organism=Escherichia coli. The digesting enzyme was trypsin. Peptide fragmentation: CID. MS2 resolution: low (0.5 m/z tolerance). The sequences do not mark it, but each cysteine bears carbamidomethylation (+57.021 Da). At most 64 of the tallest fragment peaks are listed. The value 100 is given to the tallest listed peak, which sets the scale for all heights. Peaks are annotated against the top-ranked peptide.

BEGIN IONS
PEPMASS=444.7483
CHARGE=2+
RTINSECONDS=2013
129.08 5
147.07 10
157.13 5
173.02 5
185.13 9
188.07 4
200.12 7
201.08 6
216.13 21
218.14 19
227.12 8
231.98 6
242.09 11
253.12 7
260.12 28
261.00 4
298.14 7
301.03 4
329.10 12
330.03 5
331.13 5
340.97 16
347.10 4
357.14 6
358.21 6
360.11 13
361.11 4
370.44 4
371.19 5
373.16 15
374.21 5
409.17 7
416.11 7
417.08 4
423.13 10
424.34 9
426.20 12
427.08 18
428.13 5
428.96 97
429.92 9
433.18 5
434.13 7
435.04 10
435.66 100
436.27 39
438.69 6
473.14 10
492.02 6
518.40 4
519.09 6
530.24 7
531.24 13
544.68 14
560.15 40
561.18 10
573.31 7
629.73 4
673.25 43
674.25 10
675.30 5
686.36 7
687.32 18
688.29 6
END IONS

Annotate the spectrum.
231.98,y2+
360.11,y3+
473.14,y4+
560.15,y5+
673.25,y6+
216.13,b2+
329.10,b3+
416.11,b4+
188.07,a2+
301.03,a3+
435.66,prec-H2O++
361.11,y3+ isotope
561.18,y5+ isotope
674.25,y6+ isotope

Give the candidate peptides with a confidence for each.
NTLSLQGR
Assignment confidence: 0.95
Alternative assignments: none close

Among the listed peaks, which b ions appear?
b2, b3 and b4.

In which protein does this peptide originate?
Uncharacterized HTH-type transcriptional regulator YdjF (ydjF, P77721), residues 148 to 155.

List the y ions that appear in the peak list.
y2, y3, y4, y5 and y6.

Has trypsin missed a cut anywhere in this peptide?
No site was missed.